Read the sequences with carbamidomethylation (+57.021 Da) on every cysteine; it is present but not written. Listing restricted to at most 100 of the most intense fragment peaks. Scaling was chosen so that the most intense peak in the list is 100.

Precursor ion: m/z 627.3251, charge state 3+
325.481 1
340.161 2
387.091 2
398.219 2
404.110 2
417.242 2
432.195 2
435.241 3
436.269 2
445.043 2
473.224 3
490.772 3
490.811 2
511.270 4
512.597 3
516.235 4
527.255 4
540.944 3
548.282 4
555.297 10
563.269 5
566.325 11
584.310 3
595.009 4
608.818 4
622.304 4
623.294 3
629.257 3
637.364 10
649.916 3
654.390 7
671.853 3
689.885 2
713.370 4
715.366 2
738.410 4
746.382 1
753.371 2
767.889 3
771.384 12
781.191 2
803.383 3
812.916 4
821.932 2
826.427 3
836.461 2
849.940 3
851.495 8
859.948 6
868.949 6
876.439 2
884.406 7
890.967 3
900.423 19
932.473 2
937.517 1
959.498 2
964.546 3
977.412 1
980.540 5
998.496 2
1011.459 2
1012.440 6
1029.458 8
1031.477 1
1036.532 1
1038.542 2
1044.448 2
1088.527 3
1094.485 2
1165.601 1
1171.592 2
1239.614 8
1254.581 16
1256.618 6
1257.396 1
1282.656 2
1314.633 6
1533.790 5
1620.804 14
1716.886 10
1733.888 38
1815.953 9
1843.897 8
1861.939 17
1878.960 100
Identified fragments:
* 1733.89 = b14
* 900.42 = y7
* 1620.80 = b13
* 771.38 = y6
* 566.33 = b5
* 1716.89 = b14-NH3
* 637.36 = b6
* 555.30 = b9++
* 1029.46 = y8
* 851.50 = b7
* 1239.61 = b10-NH3
* 1256.62 = b10
* 1314.63 = y10
* 1012.44 = y8-NH3
* 980.54 = b8
* 511.27 = y4
* 622.30 = y9++
* 473.22 = internal-K[hydroxyisobutyryl]EE
* 490.77 = b8++
* 435.24 = b4-H2O
* 1011.46 = y8-H2O
* 417.24 = b7-H2O++
* 340.16 = b3
What it could be:
* TTHLIAK[hydroxyisobutyryl]EEM[Oxidation]IHNLQ [90%]
Mods: hydroxyisobutyrylation on K7 and oxidation on M10
Formula: C81H134N22O27S
Calculated monoisotopic mass: 1878.9509 Da
Precursor error: +1.3 ppm
Intensity explained: 38%
Backbone bonds with an ion: 10 of 14
Source protein: 26S proteasome non-ATPase regulatory subunit 12 (Psmd12, Q9D8W5)
Location: 442-456
Organism: Mus musculus
Measured neutral mass: 1878.953 Da
Order not fixed by the main ion series: T1-H3, H12-N13

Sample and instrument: Sample organism: Mus musculus. Conditions of this sample: material: kidney. Digestion enzyme: trypsin. Measured on timsTOF Pro. Peaks come from MaxQuant's processed lists, in which most multiply charged fragments are given as 1+.